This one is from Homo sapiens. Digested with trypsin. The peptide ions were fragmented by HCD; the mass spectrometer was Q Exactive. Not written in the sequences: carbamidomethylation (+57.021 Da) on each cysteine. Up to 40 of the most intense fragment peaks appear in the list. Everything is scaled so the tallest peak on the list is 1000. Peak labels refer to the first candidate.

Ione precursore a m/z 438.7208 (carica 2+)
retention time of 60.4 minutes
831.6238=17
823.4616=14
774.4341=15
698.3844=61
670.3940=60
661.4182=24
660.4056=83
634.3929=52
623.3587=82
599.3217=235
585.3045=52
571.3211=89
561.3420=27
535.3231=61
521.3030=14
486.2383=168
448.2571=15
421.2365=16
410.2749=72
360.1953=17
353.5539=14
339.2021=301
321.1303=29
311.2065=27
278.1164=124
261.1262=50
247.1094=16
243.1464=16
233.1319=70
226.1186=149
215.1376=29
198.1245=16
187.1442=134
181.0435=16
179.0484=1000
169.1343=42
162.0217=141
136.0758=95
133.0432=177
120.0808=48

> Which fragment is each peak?
179.0484 y1, 339.2021 LPQ internal, 599.3217 b5, 133.0432 C(cam) immonium, 486.2383 b4, 226.1186 PQ internal, 278.1164 y2, 233.1319 a2, 535.3231 b5-64, 698.3844 b6, 670.3940 a6, 634.3929 b6-64, 261.1262 b2, 198.1245 PQ-28 internal

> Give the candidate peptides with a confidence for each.
  M(ox)LPQLVC (95%)

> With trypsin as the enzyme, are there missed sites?
It has none.

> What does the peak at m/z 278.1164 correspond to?
Ion: y2. m/z: 278.1164. Corresponds to the last 2 residues (VC), charge 1+.